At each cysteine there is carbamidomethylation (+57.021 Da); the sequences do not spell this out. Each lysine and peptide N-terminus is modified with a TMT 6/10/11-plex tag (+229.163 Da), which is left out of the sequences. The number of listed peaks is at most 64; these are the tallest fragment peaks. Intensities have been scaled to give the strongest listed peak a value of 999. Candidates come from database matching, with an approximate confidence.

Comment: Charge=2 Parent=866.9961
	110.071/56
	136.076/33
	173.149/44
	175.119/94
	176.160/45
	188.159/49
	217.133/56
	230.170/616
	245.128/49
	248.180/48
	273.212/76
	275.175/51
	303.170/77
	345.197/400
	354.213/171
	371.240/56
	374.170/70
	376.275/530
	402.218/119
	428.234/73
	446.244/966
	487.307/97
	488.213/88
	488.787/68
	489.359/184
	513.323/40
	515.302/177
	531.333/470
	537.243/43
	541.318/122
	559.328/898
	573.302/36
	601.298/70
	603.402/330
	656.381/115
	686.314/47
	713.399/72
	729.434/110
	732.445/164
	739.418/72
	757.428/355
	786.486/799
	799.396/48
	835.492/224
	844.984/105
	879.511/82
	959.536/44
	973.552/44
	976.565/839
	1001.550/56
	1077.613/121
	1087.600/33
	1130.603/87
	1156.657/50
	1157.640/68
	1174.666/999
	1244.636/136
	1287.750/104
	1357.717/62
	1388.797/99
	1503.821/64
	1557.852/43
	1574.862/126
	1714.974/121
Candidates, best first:
#1 DTLPTPFENIK | 0.99
Monoisotopic mass: 1731.9813 Da | Matched intensity: 74% | Cleavages seen: 10 of 10 | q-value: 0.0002 | Source protein: Small ribosomal subunit protein bS1 (rpsA, Q99U14) | Order taken from the database: none
Peak identities: {"internal-PF-CO": 217.133, "cleaved tag": 230.170, "internal-PF": 245.128, "b1": 345.197, "internal-PFE": 374.170, "y1": 376.275, "b2-H2O": 428.234, "b2": 446.244, "internal-PFEN": 488.213, "y6++": 488.787, "y2": 489.359, "a3": 531.333, "b3-H2O": 541.318, "b3": 559.328, "internal-PFENI": 601.298, "y3": 603.402, "b4": 656.381, "internal-PTPFEN": 686.314, "a5": 729.434, "y4": 732.445, "b5-H2O": 739.418, "b5": 757.428, "y5": 879.511, "y6-NH3": 959.536, "a7": 973.552, "y6": 976.565, "b7": 1001.550, "y7": 1077.613, "y8-H2O": 1156.657, "y8-NH3": 1157.640, "y8": 1174.666, "b9": 1244.636, "y9": 1287.750, "b10": 1357.717, "y10": 1388.797}

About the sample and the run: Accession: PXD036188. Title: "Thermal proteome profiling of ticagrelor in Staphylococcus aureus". The sample was sourced from Staphylococcus aureus. Digestion of the proteins employed trypsin. Instrument for these spectra: Q Exactive.